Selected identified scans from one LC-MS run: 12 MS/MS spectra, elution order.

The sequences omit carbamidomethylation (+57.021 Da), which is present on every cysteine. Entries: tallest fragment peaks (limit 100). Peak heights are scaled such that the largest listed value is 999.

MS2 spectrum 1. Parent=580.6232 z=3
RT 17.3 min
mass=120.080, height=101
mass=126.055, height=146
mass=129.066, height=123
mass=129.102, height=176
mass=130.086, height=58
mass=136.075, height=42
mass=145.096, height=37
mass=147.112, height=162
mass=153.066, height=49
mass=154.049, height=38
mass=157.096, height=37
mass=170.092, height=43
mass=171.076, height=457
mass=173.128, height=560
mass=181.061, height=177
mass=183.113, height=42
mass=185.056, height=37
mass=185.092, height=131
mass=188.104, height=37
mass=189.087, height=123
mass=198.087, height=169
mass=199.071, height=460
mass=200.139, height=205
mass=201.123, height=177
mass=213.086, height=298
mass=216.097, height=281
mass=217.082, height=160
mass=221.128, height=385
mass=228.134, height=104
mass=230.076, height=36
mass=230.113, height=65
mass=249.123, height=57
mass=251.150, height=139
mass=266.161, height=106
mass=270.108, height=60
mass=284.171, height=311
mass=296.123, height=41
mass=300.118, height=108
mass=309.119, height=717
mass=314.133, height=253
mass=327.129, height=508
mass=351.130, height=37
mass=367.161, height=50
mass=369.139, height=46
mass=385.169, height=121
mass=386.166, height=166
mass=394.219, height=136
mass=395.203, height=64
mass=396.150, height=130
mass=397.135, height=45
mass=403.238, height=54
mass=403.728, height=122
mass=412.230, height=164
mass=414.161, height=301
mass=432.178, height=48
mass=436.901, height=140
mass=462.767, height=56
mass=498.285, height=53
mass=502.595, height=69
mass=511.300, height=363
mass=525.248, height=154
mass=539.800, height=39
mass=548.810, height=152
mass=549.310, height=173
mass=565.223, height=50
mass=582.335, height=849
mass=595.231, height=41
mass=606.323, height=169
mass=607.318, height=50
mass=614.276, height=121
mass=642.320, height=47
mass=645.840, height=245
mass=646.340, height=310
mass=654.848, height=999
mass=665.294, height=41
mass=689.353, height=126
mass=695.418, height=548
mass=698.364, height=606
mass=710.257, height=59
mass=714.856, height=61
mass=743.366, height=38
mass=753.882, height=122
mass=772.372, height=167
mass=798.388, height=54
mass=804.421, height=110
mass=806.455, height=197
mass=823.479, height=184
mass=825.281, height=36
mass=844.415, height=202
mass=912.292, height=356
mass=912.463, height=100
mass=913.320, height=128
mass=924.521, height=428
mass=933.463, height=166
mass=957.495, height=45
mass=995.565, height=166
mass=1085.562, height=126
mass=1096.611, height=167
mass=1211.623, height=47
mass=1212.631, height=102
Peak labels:
mz,ion
129.102,y(1)-H2O
130.086,y(1)-NH3
147.112,y(1)
157.096,internal-SP-CO
185.092,internal-SP
188.104,internal-SQ-CO
189.087,a(2)
198.087,internal-SQ-H2O
199.071,b(2)-H2O
200.139,internal-VQ-CO
213.086,internal-PD
216.097,internal-SQ
217.082,b(2)
228.134,internal-VQ
230.113,internal-TQ
266.161,y(2)-H2O
284.171,y(2)
296.123,internal-PDT-H2O
300.118,internal-SPD
314.133,internal-PDT
327.129,b(3)-H2O
385.169,internal-PDTA
394.219,y(3)-H2O
395.203,y(3)-NH3
403.728,y(7)-NH3++
412.230,y(3)
414.161,b(4)-H2O
432.178,b(4)
462.767,y(8)++
498.285,y(9)++
511.300,y(4)
539.800,y(10)-H2O++
548.810,y(10)++
549.310,y(10)++ iso1
582.335,y(5)
606.323,y(11)++
614.276,internal-PDTATQ
645.840,y(12)-H2O++
646.340,y(12)-NH3++
654.848,y(12)++
689.353,y(13)-H2O++
695.418,y(6)
698.364,y(13)++
753.882,y(14)-NH3++
806.455,y(7)-NH3
823.479,y(7)
924.521,y(8)
995.565,y(9)
1096.611,y(10)
1211.623,y(11)
Putative peptide: ESQSPDTATQIAVQHK
How sure: 0.99
Also possible: -

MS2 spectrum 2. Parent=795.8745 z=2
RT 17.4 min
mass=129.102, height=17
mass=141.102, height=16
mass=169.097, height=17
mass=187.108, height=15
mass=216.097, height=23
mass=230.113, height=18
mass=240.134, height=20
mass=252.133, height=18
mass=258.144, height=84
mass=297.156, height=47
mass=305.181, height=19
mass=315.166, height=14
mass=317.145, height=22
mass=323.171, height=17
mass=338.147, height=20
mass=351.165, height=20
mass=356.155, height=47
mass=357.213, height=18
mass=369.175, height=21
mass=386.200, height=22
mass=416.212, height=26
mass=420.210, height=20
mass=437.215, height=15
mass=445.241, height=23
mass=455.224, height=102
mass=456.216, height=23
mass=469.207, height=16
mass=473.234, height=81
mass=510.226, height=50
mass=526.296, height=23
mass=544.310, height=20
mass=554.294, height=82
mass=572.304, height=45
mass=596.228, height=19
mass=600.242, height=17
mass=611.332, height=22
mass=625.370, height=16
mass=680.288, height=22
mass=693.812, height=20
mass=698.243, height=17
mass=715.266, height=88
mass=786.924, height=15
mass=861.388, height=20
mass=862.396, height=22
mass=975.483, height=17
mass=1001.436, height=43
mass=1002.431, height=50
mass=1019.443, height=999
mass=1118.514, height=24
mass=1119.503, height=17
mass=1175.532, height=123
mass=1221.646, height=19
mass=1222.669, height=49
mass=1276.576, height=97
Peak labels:
mz,ion
129.102,y(1)-H2O
169.097,b(2)-H2O
187.108,b(2)
216.097,internal-SQ
230.113,internal-QT
240.134,internal-TGV-H2O
258.144,internal-TGV
297.156,b(3)-H2O
305.181,y(3)
315.166,b(3)
317.145,internal-SQT
386.200,internal-QTGV
416.212,b(4)
420.210,y(4)
445.241,a(5)
455.224,b(5)-H2O
473.234,b(5)
510.226,y(9)++
544.310,a(6)
554.294,b(6)-H2O
572.304,b(6)
600.242,internal-PQNEM
680.288,y(6)
693.812,y(13)-H2O++
715.266,internal-PQNEMD
1001.436,y(9)-H2O
1002.431,y(9)-H2O iso1
1019.443,y(9)
1118.514,y(10)
1175.532,y(11)
1276.576,y(12)
Putative peptide: VSQTGVPQNEMDGTK
How sure: 0.99
Also possible: -

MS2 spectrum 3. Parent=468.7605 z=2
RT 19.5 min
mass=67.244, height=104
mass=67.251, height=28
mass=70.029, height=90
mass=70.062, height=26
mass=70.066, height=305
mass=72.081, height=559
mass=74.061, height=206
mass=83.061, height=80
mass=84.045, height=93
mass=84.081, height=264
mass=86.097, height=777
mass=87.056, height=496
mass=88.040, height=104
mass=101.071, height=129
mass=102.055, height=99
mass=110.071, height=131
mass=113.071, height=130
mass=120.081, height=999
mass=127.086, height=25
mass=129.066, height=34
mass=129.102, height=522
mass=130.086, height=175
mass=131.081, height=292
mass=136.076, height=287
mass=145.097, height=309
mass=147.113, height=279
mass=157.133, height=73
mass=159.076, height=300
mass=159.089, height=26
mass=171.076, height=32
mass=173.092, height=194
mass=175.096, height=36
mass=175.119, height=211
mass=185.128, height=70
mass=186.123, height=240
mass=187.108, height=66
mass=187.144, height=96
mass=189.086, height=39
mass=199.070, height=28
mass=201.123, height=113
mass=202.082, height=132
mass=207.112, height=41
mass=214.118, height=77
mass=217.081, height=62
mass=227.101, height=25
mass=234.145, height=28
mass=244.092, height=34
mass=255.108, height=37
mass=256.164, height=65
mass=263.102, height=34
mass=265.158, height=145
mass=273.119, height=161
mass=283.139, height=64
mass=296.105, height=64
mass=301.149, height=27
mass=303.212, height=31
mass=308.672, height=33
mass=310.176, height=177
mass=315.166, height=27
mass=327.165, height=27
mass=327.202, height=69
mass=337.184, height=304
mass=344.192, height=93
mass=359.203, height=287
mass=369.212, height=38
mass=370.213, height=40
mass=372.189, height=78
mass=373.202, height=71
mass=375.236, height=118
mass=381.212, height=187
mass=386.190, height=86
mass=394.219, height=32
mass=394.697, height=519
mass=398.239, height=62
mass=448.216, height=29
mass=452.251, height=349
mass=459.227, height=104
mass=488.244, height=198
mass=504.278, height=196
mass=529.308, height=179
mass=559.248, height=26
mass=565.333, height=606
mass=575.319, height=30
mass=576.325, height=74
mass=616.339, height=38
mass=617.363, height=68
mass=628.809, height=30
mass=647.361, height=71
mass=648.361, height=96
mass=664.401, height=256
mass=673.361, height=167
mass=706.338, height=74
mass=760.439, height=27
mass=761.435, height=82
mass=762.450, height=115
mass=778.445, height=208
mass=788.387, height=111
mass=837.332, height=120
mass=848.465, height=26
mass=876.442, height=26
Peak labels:
mz,ion
72.081,immonium V
84.081,immonium K-NH3
86.097,immonium L/I
87.056,immonium N
129.102,y(1)-H2O
130.086,y(1)-NH3
131.081,a(2)
136.076,immonium Y
147.113,y(1)
159.076,b(2)
255.108,b(3)-H2O
256.164,internal-IAA
273.119,b(3)
283.139,internal-SNV-H2O
301.149,internal-SNV
310.176,y(2)
327.202,internal-NVI
344.192,a(4)
372.189,b(4)
381.212,y(3)
398.239,internal-NVIA
452.251,y(4)
565.333,y(5)
664.401,y(6)
778.445,y(7)
Putative peptide: ASNVIAAYK
How sure: 0.99
Also possible: -

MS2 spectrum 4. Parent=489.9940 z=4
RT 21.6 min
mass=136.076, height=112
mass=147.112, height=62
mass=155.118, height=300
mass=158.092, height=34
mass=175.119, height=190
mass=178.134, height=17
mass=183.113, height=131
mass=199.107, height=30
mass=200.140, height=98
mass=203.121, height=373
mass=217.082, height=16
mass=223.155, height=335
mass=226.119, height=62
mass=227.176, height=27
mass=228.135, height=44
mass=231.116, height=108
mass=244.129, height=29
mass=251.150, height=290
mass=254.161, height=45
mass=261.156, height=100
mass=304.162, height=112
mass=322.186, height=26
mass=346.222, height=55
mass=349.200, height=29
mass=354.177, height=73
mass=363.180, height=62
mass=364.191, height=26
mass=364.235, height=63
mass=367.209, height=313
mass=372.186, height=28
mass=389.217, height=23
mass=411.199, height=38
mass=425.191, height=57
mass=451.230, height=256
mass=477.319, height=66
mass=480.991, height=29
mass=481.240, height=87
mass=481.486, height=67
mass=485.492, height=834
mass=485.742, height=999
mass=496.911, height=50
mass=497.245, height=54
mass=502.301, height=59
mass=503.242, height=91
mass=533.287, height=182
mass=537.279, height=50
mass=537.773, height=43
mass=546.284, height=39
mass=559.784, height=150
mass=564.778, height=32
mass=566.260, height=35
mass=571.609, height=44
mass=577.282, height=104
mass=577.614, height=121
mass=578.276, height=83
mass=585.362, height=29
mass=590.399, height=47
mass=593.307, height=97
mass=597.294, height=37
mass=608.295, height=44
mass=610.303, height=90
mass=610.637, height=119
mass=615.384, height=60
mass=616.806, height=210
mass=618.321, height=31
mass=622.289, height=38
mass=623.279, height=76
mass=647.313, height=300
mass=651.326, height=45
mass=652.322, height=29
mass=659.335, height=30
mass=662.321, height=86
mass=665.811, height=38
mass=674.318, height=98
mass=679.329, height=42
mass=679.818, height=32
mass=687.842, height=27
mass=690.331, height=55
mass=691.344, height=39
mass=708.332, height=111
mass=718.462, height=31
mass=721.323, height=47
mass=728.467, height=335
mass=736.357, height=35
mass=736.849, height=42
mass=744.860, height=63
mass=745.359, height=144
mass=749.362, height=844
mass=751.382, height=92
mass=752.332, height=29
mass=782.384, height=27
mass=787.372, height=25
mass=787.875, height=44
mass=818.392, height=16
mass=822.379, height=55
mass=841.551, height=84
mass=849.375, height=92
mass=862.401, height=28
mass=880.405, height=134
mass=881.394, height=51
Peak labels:
mz,ion
158.092,y(1)-NH3
175.119,y(1)
200.140,a(2)
226.119,y(3)++
228.135,b(2)
254.161,internal-RP
304.162,y(2)
354.177,b(6)-H2O++
363.180,b(6)++
367.209,b(3)-NH3
411.199,b(7)-H2O++
425.191,y(7)++
451.230,y(3)
485.492,p-H2O++++
485.742,p-NH3++++
503.242,y(8)++
546.284,b(9)-NH3++
559.784,y(9)++
566.260,y(4)
577.282,y(14)+++
577.614,y(14)+++ iso1
593.307,b(5)-NH3
608.295,y(10)-NH3++
610.303,y(15)+++
610.637,y(15)+++ iso1
616.806,y(10)++
623.279,y(5)
659.335,b(11)-NH3++
665.811,y(11)-NH3++
674.318,y(11)++
687.842,b(12)-NH3++
708.332,b(6)-NH3
744.860,b(13)-H2O++
745.359,b(13)-NH3++
787.372,y(13)++
787.875,y(13)++ iso1
818.392,b(14)-H2O++
822.379,b(7)-NH3
849.375,y(7)
Putative peptide: QVRPEDNLRPEGDFER
How sure: 0.99
Also possible: -

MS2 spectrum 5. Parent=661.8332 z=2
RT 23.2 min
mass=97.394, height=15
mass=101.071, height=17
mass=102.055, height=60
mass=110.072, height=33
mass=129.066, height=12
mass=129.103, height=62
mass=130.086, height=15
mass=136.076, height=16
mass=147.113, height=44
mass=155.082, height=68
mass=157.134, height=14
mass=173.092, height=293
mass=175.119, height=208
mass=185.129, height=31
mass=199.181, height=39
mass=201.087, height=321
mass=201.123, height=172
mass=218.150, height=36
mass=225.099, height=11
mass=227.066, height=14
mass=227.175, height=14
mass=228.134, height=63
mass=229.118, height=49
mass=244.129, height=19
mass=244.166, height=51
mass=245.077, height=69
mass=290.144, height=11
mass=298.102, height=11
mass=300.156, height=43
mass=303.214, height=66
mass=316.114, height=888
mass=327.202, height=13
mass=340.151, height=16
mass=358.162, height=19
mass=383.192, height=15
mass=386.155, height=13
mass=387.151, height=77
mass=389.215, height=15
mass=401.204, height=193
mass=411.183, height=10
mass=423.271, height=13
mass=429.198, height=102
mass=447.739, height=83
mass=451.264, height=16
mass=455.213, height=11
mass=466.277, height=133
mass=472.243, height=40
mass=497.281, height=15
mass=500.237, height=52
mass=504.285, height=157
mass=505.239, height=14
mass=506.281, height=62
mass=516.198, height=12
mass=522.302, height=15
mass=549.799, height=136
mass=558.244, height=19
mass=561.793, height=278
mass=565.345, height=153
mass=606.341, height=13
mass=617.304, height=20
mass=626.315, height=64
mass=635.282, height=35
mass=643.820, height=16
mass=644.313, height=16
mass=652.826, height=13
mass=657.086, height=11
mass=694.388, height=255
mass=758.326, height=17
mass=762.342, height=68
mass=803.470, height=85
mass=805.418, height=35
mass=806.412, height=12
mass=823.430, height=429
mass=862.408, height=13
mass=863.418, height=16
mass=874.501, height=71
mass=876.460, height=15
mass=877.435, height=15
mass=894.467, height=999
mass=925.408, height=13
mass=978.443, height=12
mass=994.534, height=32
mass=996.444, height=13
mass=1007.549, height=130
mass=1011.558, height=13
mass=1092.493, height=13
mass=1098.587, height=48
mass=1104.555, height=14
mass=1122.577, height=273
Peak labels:
mz,ion
102.055,immonium E
136.076,immonium Y
157.134,internal-IA-CO
173.092,a(2)
175.119,y(1)
185.129,internal-IA
201.087,b(2)
201.123,internal-DI-CO
227.066,internal-ED-H2O
229.118,internal-DI
245.077,internal-ED
298.102,b(3)-H2O
300.156,internal-DIA
303.214,y(2)
316.114,b(3)
340.151,internal-EDI-H2O
358.162,internal-EDI
401.204,a(4)
411.183,b(4)-H2O
429.198,b(4)
447.739,y(7)++
466.277,y(3)
472.243,a(5)
500.237,b(5)
504.285,y(8)++
561.793,y(9)++
565.345,y(4)
617.304,y(10)-H2O++
626.315,y(10)++
652.826,p-H2O++
694.388,y(5)
758.326,b(7)
805.418,y(6)-H2O
823.430,y(6)
876.460,y(7)-H2O
877.435,y(7)-NH3
894.467,y(7)
1007.549,y(8)
1122.577,y(9)
Putative peptide: AEDIAEEVYKR
How sure: 0.99
Also possible: -

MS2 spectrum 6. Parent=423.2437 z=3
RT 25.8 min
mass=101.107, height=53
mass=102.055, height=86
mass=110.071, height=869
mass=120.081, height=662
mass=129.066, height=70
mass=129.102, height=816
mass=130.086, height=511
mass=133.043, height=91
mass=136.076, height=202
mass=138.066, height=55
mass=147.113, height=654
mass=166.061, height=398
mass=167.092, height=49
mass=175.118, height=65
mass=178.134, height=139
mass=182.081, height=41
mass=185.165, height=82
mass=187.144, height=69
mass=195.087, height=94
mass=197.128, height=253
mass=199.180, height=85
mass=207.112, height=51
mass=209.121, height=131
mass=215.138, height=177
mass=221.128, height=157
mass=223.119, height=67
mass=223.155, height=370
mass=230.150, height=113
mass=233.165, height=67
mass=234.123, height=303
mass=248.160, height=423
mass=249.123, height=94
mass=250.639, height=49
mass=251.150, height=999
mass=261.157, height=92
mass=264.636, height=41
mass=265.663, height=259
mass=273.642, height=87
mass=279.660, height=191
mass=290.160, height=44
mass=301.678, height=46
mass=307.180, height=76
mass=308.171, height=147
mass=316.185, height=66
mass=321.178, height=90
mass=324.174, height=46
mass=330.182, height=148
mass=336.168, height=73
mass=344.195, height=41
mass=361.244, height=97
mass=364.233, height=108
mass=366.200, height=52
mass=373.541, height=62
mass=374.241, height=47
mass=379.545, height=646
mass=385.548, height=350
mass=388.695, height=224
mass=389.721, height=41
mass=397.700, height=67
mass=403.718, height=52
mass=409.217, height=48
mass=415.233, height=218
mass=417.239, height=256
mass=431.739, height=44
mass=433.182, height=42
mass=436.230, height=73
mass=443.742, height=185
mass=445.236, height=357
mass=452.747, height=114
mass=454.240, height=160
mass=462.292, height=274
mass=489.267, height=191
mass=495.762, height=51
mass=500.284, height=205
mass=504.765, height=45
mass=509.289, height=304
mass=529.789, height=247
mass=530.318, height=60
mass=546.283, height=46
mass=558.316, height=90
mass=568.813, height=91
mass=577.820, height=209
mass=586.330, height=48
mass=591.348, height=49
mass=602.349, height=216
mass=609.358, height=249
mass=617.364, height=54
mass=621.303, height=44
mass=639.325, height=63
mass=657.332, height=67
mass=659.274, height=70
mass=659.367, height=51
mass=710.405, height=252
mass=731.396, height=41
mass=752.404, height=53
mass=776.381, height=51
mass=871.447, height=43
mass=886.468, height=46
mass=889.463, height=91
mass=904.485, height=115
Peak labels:
mz,ion
101.107,immonium K
110.071,immonium H
120.081,immonium F
129.102,y(1)-H2O
130.086,y(1)-NH3
147.113,y(1)
167.092,internal-GH-CO
187.144,internal-TL-CO
195.087,internal-GH
197.128,internal-TL-H2O
215.138,internal-TL
221.128,internal-TF-CO
223.155,a(2)
230.150,y(2)-H2O
248.160,y(2)
249.123,internal-TF
251.150,b(2)
279.660,b(5)++
308.171,internal-HLG
316.185,internal-TLT
321.178,b(6)-H2O++
330.182,b(6)++
361.244,y(3)
364.233,b(3)
385.548,y(10)+++
403.718,b(7)++
409.217,internal-LGHT
415.233,y(7)-H2O++
417.239,p-H2O+++
443.742,y(8)-H2O++
445.236,b(8)-H2O++
452.747,y(8)++
454.240,b(8)++
462.292,y(4)
500.284,y(9)-H2O++
509.289,y(9)++
530.318,a(5)
558.316,b(5)
568.813,y(10)-H2O++
577.820,y(10)++
591.348,y(5)-H2O
609.358,y(5)
659.367,b(6)
710.405,y(6)
886.468,y(8)-H2O
889.463,b(8)-H2O
904.485,y(8)
Putative peptide: LHLGHTFTLTK
How sure: 0.99
Also possible: -

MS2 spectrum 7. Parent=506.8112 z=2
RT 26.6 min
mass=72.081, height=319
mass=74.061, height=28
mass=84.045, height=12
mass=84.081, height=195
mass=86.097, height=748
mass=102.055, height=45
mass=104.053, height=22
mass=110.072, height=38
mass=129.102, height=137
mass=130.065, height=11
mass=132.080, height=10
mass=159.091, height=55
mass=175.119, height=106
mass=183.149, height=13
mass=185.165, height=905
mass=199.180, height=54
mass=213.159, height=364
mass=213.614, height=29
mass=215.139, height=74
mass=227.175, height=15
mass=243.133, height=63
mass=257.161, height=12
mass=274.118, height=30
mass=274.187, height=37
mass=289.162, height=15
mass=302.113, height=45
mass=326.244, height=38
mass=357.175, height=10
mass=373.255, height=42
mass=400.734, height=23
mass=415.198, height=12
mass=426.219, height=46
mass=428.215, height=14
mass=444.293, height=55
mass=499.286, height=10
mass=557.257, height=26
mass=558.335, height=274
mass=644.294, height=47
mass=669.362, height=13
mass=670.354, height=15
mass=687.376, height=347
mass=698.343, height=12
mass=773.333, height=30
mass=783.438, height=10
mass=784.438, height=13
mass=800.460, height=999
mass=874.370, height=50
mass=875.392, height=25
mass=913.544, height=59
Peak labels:
mz,ion
72.081,immonium V
84.045,immonium E-H2O
86.097,immonium L/I
102.055,immonium E
175.119,y(1)
185.165,a(2)
199.180,internal-IL-CO
213.159,b(2)
215.139,internal-LE-CO
227.175,internal-IL
243.133,internal-LE
257.161,y(2)-NH3
274.187,y(2)
326.244,b(3)
357.175,internal-LEN
373.255,y(3)
400.734,y(7)++
428.215,internal-LENA
444.293,y(4)
558.335,y(5)
669.362,y(6)-H2O
670.354,y(6)-NH3
687.376,y(6)
783.438,y(7)-NH3
800.460,y(7)
913.544,y(8)
Putative peptide: VILENAVVR
How sure: 0.99
Also possible: -
Further peaks fit a co-eluting peptide: KVDWLTESMHNR (3+), giving y(2) 289.162, y(3) 426.219, y(4) 557.257, y(5) 644.294, y(6) 773.333

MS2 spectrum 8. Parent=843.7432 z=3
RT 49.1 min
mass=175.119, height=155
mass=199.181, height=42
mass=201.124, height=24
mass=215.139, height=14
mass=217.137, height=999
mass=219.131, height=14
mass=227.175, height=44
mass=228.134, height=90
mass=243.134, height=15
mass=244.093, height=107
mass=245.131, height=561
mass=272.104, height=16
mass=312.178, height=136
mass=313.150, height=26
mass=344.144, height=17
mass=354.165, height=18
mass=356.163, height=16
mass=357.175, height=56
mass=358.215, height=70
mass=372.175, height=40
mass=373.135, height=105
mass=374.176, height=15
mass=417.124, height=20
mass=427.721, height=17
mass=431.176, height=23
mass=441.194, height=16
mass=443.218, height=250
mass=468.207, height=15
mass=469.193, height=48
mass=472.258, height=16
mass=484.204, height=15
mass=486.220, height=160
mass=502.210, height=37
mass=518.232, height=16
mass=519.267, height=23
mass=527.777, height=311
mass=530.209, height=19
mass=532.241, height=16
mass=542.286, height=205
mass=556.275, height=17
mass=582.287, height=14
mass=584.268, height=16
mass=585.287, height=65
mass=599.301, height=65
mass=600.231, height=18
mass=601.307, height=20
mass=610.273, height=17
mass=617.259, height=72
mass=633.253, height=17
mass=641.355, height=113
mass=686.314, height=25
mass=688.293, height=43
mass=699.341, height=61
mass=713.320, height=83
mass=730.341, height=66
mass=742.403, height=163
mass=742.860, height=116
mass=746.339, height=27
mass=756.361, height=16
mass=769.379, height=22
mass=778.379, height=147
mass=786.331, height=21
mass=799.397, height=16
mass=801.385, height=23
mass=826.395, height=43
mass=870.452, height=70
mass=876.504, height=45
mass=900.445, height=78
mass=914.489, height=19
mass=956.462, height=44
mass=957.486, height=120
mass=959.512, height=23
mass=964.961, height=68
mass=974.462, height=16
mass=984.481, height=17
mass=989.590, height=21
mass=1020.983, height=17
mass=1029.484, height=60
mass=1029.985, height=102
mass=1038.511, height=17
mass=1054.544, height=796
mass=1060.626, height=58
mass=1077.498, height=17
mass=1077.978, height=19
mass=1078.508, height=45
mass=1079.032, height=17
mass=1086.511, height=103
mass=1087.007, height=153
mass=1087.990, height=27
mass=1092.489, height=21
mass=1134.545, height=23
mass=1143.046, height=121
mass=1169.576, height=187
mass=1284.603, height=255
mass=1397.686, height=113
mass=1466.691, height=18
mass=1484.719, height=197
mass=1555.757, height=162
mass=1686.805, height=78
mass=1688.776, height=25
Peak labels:
mz,ion
175.119,y(1)
199.181,internal-II-CO
201.124,internal-SL
215.139,internal-EL-CO
217.137,a(2)
227.175,internal-II
228.134,internal-IN
243.134,internal-EL
244.093,internal-NE
245.131,b(2)
312.178,y(2)
313.150,internal-PSQ
344.144,internal-LDD
354.165,internal-EEL-H2O
356.163,internal-ELM-H2O
357.175,internal-INE
358.215,b(3)
372.175,internal-EEL
373.135,internal-NEE
374.176,internal-ELM
431.176,internal-SLDD
441.194,internal-LDDP
443.218,y(3)
472.258,b(4)
486.220,internal-INEE
519.267,y(9)-NH3++
527.777,y(9)++
542.286,y(4)
584.268,b(5)-NH3
585.287,y(10)++
601.307,b(5)
641.355,y(5)
699.341,y(12)++
713.320,b(6)-NH3
730.341,b(6)
742.403,y(6)
742.860,y(13)++
769.379,y(14)-H2O++
778.379,y(14)++
826.395,b(7)-NH3
870.452,y(7)
900.445,y(16)++
956.462,b(8)-H2O
957.486,y(8)
964.961,y(17)++
974.462,b(8)
1020.983,y(18)-NH3++
1029.484,y(18)++
1029.985,y(18)++ iso1
1054.544,y(9)
1077.498,y(19)-H2O++
1077.978,y(19)-NH3++
1086.511,y(19)++
1087.007,y(19)++ iso1
1134.545,y(20)-NH3++
1143.046,y(20)++
1169.576,y(10)
1284.603,y(11)
1397.686,y(12)
1466.691,y(13)-H2O
1484.719,y(13)
1555.757,y(14)
1686.805,y(15)
Putative peptide: MIINEELMASLDDPSQTVVMHR
How sure: 0.99
Also possible: -

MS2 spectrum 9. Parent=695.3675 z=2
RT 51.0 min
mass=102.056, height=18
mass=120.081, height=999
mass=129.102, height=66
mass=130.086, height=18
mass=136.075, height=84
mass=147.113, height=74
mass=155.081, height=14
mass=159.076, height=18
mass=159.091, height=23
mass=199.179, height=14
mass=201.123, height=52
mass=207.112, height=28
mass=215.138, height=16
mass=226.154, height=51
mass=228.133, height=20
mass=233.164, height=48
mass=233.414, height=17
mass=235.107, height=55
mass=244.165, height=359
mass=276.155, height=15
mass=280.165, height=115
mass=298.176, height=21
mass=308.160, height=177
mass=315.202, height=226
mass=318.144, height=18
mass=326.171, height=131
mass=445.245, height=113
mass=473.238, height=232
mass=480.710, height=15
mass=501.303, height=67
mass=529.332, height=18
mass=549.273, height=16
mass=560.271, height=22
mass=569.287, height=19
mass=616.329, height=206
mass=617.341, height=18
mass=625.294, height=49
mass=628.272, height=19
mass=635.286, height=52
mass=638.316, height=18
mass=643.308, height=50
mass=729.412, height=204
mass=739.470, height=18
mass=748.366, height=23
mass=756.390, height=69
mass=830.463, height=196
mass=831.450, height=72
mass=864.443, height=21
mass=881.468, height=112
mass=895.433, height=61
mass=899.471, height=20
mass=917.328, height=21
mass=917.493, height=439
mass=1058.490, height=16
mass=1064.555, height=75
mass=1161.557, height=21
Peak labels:
mz,ion
120.081,immonium F
129.102,y(1)-H2O
130.086,y(1)-NH3
147.113,y(1)
207.112,internal-FS-CO
215.138,internal-TL
226.154,y(2)-H2O
235.107,internal-FS
244.165,y(2)
298.176,a(3)
308.160,b(3)-H2O
315.202,y(3)
326.171,b(3)
445.245,a(4)
473.238,b(4)
501.303,y(5)
560.271,b(5)
616.329,y(6)
643.308,b(6)-H2O
729.412,y(7)
756.390,b(7)-H2O
830.463,y(8)
917.493,y(9)
1064.555,y(10)
Putative peptide: (-17.03)-QTLFSTIDSVAPK
How sure: 0.99
Also possible: -

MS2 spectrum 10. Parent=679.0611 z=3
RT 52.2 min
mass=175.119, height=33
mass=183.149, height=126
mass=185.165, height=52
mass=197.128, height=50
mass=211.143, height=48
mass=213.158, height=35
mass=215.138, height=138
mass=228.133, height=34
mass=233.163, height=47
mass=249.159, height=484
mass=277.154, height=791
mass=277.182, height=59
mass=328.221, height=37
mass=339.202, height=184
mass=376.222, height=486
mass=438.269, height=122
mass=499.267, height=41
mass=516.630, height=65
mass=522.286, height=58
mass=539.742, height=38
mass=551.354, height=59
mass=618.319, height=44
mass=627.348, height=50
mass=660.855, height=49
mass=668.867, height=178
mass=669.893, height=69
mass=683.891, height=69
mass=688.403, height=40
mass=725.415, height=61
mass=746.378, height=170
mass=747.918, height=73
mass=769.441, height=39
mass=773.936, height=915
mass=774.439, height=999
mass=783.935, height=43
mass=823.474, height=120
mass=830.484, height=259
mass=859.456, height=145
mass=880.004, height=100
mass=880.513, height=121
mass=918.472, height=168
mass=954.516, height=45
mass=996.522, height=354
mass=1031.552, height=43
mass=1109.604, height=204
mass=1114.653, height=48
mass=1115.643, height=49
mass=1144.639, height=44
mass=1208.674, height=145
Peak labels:
mz,ion
175.119,y(1)
183.149,internal-LP-CO
185.165,internal-VL-CO
211.143,internal-LP
213.158,internal-VL
228.133,internal-QV
249.159,a(2)
277.154,b(2)
339.202,internal-PIQ
376.222,b(3)
438.269,internal-PIQV
551.354,internal-PIQVL
618.319,y(6)
668.867,y(12)++
725.415,y(13)++
746.378,y(7)
773.936,y(14)++
774.439,y(14)++ iso1
830.484,y(15)++
859.456,y(8)
996.522,y(9)
1109.604,y(10)
1208.674,y(11)
Putative peptide: LYVLPIQVLHLQETGVGR
How sure: 0.99
Also possible: -

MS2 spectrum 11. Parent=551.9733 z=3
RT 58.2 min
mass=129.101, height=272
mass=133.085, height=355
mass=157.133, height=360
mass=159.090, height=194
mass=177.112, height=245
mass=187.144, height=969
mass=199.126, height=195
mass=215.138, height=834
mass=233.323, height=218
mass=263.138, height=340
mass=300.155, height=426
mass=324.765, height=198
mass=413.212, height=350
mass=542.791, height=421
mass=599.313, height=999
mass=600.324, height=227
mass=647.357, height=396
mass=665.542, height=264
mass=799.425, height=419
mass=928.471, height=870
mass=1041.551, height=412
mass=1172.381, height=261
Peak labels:
mz,ion
129.101,y(1)-H2O
187.144,a(2)
215.138,b(2)
300.155,internal-LAD
413.212,y(3)
599.313,y(5)
799.425,y(7)
928.471,y(8)
1041.551,y(9)
Putative peptide: ITLADVLESISVHEK
How sure: 0.90
Also possible: -

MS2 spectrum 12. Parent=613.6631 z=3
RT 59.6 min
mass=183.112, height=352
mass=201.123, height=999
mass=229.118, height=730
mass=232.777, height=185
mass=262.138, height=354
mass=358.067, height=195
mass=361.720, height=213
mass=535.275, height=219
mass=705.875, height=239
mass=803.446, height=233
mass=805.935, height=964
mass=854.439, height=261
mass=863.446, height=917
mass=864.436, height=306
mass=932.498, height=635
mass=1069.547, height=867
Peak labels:
mz,ion
201.123,a(2)
229.118,b(2)
262.138,y(2)
535.275,y(9)++
705.875,y(12)++
803.446,y(7)
805.935,y(14)++
854.439,y(15)-H2O++
863.446,y(15)++
932.498,y(8)
1069.547,y(9)
Putative peptide: IDSIEVLHELTDVLDK
How sure: 0.90
Also possible: -

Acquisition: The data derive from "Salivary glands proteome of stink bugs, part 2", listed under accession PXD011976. The sample under study is from Nezara viridula. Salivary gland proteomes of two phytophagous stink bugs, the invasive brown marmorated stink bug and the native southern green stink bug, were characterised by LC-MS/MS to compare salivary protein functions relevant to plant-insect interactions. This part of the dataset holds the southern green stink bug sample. Salivary glands from four mature females dissected, crushed and sonicated in extraction buffer; reduced, alkylated, cleaned up with a 2D Clean-Up Kit, digested in solution with trypsin; LC-MS/MS on Q Exactive Plus, positive ion mode. Sample conditions: material: salivary glands; sex and stage: mature female; extract: soluble protein extract, trypsin digest. Protease for the digest: trypsin. Measured on Q Exactive Plus.